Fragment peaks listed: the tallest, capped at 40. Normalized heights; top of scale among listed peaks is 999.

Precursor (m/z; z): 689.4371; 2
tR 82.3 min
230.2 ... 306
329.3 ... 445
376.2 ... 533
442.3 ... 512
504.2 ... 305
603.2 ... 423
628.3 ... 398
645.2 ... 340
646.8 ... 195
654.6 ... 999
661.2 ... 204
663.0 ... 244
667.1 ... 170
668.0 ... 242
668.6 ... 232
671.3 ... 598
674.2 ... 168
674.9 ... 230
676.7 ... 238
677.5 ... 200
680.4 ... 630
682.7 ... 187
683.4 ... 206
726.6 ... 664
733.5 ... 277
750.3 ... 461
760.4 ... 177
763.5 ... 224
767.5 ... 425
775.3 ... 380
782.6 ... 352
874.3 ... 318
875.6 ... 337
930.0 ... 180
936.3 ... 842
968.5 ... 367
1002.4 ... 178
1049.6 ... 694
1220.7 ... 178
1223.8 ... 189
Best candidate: (tmt)-VIWFVQK(tmt) (0.99)
Elemental formula: C63[13C]8H110N12[15N]2O13
Error: +0.8 ppm
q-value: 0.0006
Stretches of unproven order: none
Peak labels:
b1 329.3
y1 376.2
b2 442.3
y2 504.2
y3 603.2
b3 628.3
precursor-H2O^2 680.4
y4-NH3 733.5
y4 750.3
b4 775.3
b5 874.3
y5 936.3
b6 1002.4
y6 1049.6

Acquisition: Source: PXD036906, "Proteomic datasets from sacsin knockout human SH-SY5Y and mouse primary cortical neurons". The sample was taken from Mus musculus. Enzymatic digestion was performed using trypsin. For these spectra the fragmentation method was CID. MS2 resolution: low (0.5 m/z tolerance).